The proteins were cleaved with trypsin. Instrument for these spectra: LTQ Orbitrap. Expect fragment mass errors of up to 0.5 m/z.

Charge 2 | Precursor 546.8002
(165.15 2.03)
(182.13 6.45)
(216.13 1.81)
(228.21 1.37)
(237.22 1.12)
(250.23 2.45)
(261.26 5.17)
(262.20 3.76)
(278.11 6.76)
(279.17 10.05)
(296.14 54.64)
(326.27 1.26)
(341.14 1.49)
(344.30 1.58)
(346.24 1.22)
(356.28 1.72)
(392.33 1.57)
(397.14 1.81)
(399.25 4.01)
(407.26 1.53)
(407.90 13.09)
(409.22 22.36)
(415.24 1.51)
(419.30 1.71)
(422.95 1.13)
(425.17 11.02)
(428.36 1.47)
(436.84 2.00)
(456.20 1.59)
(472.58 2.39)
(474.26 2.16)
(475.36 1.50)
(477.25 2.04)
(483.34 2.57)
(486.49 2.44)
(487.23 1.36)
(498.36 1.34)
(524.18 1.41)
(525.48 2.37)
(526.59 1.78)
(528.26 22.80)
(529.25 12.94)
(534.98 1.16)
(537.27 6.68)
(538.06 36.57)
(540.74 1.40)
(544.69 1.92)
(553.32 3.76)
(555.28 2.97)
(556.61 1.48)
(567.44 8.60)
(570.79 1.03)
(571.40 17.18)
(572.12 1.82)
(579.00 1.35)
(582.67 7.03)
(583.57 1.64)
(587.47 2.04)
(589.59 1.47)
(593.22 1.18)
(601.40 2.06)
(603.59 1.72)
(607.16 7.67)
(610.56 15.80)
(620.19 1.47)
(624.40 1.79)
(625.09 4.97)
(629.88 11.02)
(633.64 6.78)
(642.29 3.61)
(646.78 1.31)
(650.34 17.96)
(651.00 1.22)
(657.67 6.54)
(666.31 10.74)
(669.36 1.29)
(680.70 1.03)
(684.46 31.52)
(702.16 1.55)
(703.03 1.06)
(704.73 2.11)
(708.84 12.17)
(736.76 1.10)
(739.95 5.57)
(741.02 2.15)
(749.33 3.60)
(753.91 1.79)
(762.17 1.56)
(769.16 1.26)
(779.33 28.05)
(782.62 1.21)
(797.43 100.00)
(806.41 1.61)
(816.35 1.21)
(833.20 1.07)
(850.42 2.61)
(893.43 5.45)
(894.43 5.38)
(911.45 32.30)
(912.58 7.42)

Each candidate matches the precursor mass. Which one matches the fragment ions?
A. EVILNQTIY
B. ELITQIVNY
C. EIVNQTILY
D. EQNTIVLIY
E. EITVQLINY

Selected: E, EITVQLINY.

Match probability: 99%
Fragment matches: 797.43: b7; 296.14: y2; 538.06: p-18(2+); 911.45: b8; 684.46: b6; 779.33: b7-18; 409.22: y3; 650.34: y5; 571.40: b5; 425.17: b4-18; 666.31: b6-18; 279.17: y2-17; 912.58: b8 M+1; 278.11: y2-18; 182.13: y1; 893.43: b8-18; 553.32: b5-18; 749.33: y6; 850.42: y7